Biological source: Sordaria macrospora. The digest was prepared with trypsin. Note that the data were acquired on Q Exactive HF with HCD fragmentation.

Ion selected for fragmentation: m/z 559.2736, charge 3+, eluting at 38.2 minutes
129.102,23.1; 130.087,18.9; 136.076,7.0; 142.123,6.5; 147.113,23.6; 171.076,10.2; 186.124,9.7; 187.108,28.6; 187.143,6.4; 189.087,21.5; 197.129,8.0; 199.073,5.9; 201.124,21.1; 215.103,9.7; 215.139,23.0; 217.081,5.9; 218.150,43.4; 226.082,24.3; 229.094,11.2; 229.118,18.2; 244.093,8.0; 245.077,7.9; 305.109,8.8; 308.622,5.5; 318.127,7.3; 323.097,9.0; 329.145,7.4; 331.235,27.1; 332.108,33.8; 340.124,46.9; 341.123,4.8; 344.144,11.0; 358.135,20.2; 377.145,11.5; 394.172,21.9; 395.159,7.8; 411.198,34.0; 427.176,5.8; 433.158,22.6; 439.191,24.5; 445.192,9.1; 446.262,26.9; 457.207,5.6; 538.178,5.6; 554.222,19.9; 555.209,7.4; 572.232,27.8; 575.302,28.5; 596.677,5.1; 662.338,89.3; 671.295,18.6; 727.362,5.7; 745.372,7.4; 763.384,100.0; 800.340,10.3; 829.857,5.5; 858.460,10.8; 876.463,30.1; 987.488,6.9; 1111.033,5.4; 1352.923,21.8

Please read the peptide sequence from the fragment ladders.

A neutral mass of 1674.799 Da follows from the precursor at m/z 559.2736 with charge 3+.

y series, C-terminal residue first, counted from water plus a proton (19.018):
y1 147.113: +128.095 = K
y2 218.150: +71.037 = A
y3 331.235: +113.085 = L/I
y4 446.262: +115.027 = D
y5 575.302: +129.040 = E
y6 662.338: +87.036 = S
y7 763.384: +101.046 = T
y8 876.463: +113.079 = L/I
Subtract the last y ion from the whole peptide (MH+): 799.34 = a gap of unknown composition

b fragments, read from the N-terminus, starting with one proton (1.007):
b2 244.093: +243.086 = a gap that may be D + Q, or E + N, or G + W (this step gives no order)
b3 358.135: +114.042 = N
b4 457.207: +99.072 = V
b5 572.232: +115.025 = D
b6 671.295: +99.063 = V
b7 800.340: +129.045 = E

What the steps support is <gap 243.086>NVDVELTSEDLAK; they leave the rest open. Read L as L or I.

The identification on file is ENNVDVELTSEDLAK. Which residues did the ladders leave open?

243.086: EN, 243.086 by calculation
Peptide mass: 1674.795 Da (calculated).

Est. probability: 0.99
Fragment ions:
ion	m/z
y1-H2O	129.102
y1-NH3	130.087
y1	147.113
int. TS-H2O	171.076
int. VD-CO	187.108
int. LT-CO	187.143
int. TS	189.087
int. LT-H2O	197.129
int. SE-H2O	199.073
y2-NH3	201.124
int. VD	215.103
int. LT	215.139
int. SE	217.081
y2	218.150
b2-H2O	226.082
int. NN	229.094
int. VE	229.118
b2	244.093
int. ED	245.077
int. NVD	329.145
y3	331.235
int. SED	332.108
b3-H2O	340.124
int. DVE	344.144
b3	358.135
int. TSED	433.158
b4-H2O	439.191
int. SEDL	445.192
y4	446.262
b4	457.207
b5-H2O	554.222
b5-NH3	555.209
b5	572.232
y5	575.302
y6	662.338
b6	671.295
y7-H2O	745.372
y7	763.384
b7	800.340
y8-H2O	858.460
y8	876.463